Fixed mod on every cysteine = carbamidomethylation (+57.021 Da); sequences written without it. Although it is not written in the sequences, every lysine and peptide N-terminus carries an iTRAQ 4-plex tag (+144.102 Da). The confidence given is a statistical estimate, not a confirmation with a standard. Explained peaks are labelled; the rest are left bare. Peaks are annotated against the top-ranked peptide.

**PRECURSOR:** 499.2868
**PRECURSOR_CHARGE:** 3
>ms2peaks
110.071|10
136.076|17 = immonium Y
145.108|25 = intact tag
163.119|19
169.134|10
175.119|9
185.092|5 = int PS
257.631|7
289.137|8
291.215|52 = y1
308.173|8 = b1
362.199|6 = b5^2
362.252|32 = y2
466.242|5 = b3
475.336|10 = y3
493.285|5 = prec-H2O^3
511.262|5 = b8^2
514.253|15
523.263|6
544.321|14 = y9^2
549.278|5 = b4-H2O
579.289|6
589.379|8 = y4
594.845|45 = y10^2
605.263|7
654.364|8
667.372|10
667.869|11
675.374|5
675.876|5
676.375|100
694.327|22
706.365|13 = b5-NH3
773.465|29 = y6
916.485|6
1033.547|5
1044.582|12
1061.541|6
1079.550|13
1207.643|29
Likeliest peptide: YTGTRPSNLAK
ID confidence: 0.99
Mods: only the fixed ones | Theoretical neutral mass: 1494.8398 Da | Mass error: -0.8 ppm | Neutral mass: 1494.839 Da

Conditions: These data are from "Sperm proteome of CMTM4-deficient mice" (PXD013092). Species: Mus musculus. The sample: material: sperm; itraq mix: Cmtm4 knockout and wild type. Digestion protease: trypsin. Instrument = Q Exactive.